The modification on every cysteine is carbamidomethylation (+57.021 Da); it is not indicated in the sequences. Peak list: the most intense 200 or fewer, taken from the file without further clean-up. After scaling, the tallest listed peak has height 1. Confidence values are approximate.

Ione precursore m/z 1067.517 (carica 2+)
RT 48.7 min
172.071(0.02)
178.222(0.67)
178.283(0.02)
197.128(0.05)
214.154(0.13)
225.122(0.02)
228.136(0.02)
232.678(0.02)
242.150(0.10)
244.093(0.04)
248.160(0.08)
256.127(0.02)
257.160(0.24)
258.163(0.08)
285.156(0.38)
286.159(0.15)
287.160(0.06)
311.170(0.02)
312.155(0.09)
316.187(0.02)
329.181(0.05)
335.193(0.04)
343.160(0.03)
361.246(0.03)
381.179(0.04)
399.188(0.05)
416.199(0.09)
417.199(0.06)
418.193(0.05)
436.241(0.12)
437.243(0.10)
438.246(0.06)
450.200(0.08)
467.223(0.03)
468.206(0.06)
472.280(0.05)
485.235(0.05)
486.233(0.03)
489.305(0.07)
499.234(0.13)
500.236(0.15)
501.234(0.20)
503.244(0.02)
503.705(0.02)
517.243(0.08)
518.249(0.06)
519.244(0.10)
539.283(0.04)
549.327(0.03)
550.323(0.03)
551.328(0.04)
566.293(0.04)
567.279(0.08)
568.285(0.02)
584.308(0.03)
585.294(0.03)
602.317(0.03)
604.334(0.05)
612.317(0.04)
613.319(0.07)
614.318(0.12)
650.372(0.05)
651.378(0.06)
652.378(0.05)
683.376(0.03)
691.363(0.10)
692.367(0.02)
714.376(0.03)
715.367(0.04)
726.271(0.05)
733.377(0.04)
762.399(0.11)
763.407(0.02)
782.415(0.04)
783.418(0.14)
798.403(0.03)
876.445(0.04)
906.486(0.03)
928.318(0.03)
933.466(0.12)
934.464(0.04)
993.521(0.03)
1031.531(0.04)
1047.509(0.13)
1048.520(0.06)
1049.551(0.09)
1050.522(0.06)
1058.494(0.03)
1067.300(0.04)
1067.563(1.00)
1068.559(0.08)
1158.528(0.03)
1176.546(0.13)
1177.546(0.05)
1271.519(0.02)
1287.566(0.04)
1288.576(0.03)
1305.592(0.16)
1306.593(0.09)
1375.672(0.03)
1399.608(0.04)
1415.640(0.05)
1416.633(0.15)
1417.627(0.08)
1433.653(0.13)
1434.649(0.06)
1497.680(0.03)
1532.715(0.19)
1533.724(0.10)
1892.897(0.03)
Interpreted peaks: 248.16 y2, 361.25 y3, 489.31 y4, 604.33 y5, 691.36 y6, 762.40 y7, 876.45 y8, 933.47 y9, 1047.51 y10, 1176.55 y11, 1305.59 y12, 1433.65 y13, 1532.72 y14, 1892.90 y18, 242.15 b2, 329.18 b3, 503.24 b5, 602.32 b6, 472.28 y4-NH3, 1158.53 y11-H2O, 1287.57 y12-H2O, 1415.64 y13-H2O, 1416.63 y13-NH3, 225.12 b2-NH3, 311.17 b3-H2O, 312.16 b3-NH3, 399.19 b4-NH3, 485.24 b5-H2O, 584.31 b6-H2O, 585.29 b6-NH3, 683.38 b7-H2O, 214.15 a2, 1058.49 prec-H2O++, 692.37 y6 iso1, 763.41 y7 iso1, 934.46 y9 iso1, 1048.52 y10 iso1, 1177.55 y11 iso1, 1288.58 y12-H2O iso1, 1306.59 y12 iso1, 1417.63 y13-NH3 iso1, 1434.65 y13 iso1, 1533.72 y14 iso1
Top hit: QLSSSVVQEENGNASDQITK
Confidence in the match: confident, 99%
Mods: none; Backbone bonds with an ion: 16 of 19; Precursor neutral mass: 2133.019 Da; Residues whose order the peaks leave open: Q1-L2, T19-K20

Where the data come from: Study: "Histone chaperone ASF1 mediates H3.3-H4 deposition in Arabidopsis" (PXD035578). Sampled organism(s): Arabidopsis thaliana. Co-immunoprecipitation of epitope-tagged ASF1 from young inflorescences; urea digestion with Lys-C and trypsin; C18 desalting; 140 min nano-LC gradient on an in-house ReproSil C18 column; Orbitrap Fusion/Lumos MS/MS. The protease used was trypsin. How were the ions fragmented? By HCD.